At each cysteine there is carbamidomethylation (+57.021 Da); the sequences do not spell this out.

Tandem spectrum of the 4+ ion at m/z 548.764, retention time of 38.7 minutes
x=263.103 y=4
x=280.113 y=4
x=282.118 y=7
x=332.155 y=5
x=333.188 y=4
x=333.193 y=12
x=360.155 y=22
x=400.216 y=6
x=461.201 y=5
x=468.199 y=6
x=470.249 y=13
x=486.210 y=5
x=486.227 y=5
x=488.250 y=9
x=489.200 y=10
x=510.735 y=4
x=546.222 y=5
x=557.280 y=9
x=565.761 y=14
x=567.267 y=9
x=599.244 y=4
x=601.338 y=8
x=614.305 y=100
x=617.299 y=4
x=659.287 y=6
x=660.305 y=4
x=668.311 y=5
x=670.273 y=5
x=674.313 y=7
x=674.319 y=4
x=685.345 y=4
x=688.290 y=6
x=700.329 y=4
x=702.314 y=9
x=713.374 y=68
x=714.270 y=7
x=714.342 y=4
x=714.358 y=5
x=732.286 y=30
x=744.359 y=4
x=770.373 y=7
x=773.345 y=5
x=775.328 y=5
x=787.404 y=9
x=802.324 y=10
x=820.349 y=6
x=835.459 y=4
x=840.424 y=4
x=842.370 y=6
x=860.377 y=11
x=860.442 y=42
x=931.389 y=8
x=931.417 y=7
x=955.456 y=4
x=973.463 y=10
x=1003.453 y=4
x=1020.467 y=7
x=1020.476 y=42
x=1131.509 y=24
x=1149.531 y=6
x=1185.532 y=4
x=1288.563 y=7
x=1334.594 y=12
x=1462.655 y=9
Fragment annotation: 333.193: y2 +WK, 470.249: y3 +H, 557.280: y4 +S, 614.305: y5 +G, 713.374: y6 +V, 860.442: y7 +F, 1020.476: y8 +C, 510.735: y8²⁺, 1334.594: y11 +DAQ, 1462.655: y13 +GA, 601.338: b5, 787.404: b7 +EG, 973.463: b9 +AD, 1003.453: y8-NH3, 1131.509: y9-NH3, 565.761: y9-H2O²⁺, 659.287: y11-NH3²⁺, 770.373: b7-NH3, 840.424: b8-H2O, 955.456: b9-H2O, 263.103: int. FD, 282.118: int. GSH, 360.155: int. PFD, 468.199: int. GSHW, 488.250: int. KPFD, 489.200: int. PFDE, 546.222: int. PFDEG
Match: IKPFDEGADAQCFVGSHWK
Confidence: confident, 99%
Theoretical neutral mass: 2191.0157 Da; Intensity explained: 66%; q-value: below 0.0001; Residues the ladder does not order: I1-D5, A10-Q11, W18-K19

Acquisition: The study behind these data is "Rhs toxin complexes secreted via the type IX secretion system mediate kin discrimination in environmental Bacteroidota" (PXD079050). organism=Chryseobacterium nematophagum. Sample conditions: material: culture supernatant (secreted proteins); time: overnight culture; extract: TCA precipitation. The proteins underwent trypsin digestion. Acquisition instrument: timsTOF HT.